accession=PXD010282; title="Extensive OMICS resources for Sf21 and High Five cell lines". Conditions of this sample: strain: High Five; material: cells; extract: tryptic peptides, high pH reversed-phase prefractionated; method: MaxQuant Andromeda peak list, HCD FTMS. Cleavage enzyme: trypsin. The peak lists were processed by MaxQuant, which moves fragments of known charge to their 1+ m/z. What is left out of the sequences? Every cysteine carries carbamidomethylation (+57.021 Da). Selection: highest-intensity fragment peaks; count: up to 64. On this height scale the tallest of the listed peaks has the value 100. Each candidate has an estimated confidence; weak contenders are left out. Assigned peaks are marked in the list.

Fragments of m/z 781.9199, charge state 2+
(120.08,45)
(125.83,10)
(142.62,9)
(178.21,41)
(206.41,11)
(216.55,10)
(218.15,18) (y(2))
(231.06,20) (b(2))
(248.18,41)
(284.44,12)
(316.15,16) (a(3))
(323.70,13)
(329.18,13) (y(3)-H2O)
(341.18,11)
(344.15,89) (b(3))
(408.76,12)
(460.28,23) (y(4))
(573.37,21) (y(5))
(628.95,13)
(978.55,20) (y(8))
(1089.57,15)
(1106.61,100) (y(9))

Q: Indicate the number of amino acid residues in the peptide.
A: Residue count: 13.

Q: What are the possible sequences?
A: DDLIQEYLLLEAK - secure, 99%

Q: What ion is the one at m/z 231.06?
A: The m/z 231.06 peak is b(2), meaning the first 2 residues (DD), charge 1+.

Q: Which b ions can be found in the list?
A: b2 and b3.